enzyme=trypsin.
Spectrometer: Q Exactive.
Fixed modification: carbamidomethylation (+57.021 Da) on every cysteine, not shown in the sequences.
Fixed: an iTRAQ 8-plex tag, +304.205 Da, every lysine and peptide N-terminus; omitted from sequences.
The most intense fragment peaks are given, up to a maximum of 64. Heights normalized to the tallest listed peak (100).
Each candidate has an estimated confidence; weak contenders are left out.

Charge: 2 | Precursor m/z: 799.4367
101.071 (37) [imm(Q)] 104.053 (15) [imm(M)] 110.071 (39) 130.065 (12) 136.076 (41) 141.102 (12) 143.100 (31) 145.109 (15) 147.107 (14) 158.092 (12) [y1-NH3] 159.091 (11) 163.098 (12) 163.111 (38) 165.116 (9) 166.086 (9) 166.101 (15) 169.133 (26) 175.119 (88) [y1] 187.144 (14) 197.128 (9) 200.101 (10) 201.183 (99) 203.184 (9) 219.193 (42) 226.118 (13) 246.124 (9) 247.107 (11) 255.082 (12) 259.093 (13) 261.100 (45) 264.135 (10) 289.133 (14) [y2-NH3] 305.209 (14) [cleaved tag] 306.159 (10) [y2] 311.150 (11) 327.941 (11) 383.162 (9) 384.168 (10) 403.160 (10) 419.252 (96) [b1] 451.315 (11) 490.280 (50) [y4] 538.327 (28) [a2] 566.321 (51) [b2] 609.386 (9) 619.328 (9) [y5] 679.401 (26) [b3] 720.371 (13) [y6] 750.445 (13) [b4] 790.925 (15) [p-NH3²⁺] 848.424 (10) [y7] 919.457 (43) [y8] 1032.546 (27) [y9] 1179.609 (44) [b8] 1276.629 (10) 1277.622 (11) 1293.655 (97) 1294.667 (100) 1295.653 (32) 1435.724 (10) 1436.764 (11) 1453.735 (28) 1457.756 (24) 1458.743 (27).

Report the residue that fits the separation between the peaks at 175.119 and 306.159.
The gap equals 131.040 and corresponds to methionine (M), which has a residue mass of 131.040.

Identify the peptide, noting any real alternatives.
NFLAQTEALMR (high)

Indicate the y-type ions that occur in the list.
y1, y2, y4, y5, y6, y7, y8 and y9.

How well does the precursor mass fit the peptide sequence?
The theoretical value, m/z 799.4373, yields a relative error of -0.8 ppm.

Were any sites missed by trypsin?
None present.